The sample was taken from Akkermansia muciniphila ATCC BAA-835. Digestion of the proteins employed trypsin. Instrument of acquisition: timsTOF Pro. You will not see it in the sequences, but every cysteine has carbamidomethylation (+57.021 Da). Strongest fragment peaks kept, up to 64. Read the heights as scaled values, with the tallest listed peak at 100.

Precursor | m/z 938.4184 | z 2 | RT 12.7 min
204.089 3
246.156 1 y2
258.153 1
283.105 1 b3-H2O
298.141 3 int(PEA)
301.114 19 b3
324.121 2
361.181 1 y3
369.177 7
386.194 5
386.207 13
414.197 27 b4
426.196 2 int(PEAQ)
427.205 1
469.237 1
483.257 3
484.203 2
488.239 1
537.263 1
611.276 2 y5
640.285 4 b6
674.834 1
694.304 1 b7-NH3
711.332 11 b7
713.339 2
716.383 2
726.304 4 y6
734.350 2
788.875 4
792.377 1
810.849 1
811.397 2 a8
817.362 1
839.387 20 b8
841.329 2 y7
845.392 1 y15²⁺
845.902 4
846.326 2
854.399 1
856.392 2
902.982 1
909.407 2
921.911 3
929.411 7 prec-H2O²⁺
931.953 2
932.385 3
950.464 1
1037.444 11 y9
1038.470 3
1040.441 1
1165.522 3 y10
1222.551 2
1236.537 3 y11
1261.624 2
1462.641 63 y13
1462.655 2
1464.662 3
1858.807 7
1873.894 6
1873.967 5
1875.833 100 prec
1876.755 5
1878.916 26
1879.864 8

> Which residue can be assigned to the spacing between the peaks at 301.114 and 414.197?
Gap: 113.083 | Match: leucine or isoleucine (L/I) | Residue mass: 113.084

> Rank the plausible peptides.
GENIPEAQPVDDSYDAR
Confidence: 99%
Not ruled out: none

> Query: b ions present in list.
b3, b4, b6, b7 and b8.

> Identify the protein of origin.
PDZ/DHR/GLGF domain protein (Amuc_0175, B2ULX5), residues 351 to 367.